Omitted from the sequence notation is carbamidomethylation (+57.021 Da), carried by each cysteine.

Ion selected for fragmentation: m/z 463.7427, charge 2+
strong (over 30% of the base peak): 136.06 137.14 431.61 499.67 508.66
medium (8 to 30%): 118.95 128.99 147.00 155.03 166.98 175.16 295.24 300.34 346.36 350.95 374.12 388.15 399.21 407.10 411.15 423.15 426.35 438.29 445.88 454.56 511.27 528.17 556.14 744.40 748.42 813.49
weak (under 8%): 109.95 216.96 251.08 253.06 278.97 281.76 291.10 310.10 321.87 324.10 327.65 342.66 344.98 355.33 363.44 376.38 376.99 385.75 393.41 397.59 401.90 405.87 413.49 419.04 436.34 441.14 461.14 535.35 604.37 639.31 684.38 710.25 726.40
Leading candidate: LREEHSR
Estimated confidence: 70%
Runners-up: IRESFM(+15.99)K (confidence 5%)
The evidence is split between these peptides.
Peak assignments, taking the likeliest candidate: immonium H at 109.95; y1 at 175.16; b2-NH3 at 253.06; y3 or b3 at 399.21; y6^2 at 407.10; parent-H2O^2 at 454.56; b4-NH3 or y4-NH3 at 511.27; y4 or b4 at 528.17; y5-H2O at 639.31; y6 at 813.49

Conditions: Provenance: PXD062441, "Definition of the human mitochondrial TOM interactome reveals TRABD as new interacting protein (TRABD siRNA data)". The sample analysed here came from Homo sapiens. Recorded for this sample: strain: HEK293 Flp-In T-REx; material: whole cell lysate; medium: SILAC DMEM high glucose with 10% dialyzed FBS; time: 72 h after siRNA transfection; silac mix: TRABD siRNA versus non-targeting siRNA. The digestion used trypsin. Instrument used: Orbitrap Ascend. Fragmentation used: HCD. The fragment scans are low resolution (about ±0.5 m/z).